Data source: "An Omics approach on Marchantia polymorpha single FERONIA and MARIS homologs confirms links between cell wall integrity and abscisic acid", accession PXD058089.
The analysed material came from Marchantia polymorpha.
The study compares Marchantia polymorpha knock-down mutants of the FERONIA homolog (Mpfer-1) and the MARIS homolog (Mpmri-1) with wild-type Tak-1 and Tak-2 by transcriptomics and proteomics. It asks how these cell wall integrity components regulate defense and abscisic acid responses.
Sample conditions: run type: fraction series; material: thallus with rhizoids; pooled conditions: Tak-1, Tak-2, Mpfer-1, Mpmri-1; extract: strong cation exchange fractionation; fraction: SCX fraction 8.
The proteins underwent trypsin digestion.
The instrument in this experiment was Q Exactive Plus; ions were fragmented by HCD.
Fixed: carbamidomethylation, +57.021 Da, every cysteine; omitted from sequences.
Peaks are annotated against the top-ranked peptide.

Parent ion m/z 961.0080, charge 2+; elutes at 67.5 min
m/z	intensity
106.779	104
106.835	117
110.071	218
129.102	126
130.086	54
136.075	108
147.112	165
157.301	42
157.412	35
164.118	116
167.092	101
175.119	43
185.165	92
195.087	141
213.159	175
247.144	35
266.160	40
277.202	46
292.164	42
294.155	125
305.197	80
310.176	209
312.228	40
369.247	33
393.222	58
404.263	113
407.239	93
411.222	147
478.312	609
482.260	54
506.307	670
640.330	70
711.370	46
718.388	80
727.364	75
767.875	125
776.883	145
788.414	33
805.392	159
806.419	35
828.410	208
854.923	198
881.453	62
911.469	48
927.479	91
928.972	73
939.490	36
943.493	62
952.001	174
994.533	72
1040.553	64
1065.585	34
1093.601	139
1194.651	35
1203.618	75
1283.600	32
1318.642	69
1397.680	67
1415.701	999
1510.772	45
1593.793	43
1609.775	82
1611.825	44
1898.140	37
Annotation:
mz,ion
147.112,y1 +K
310.176,y2 +Y
411.222,y3 +T
482.260,y4 +A
640.330,y6 +GT
727.364,y7 +S
828.410,y8 +T
927.479,y9 +V
1040.553,y10 +L
1203.618,y11 +Y
1318.642,y12 +D
1415.701,y13 +P
776.883,y14^2 +H
1609.775,y15 +G
805.392,y15^2
854.923,y16^2 +V
911.469,y17^2 +L
213.159,b2 +VL
312.228,b3 +V
369.247,b4 +G
506.307,b5 +H
718.388,b7 +PD
881.453,b8 +Y
994.533,b9 +L
1093.601,b10 +V
1194.651,b11 +T
1510.772,b15
1611.825,b16 +T
806.419,b16^2
129.102,y1-18
130.086,y1-17
292.164,y2-18
1397.680,y13-18
767.875,y14-18^2
711.370,b14-18^2
185.165,a2
478.312,a5
952.001,prec-18^2
167.092,internal-GH-28
195.087,internal-GH
294.155,internal-VGH
407.239,internal-LVGH
110.071,imm(H)
136.075,imm(Y)
Likeliest peptide: VLVGHPDYLVTSGTATYK
ID confidence: firm
Precursor error: +1.1 ppm
Share of listed intensity explained: 84%
Protein's organism: Marchantia polymorpha
Precursor neutral mass: 1920.001 Da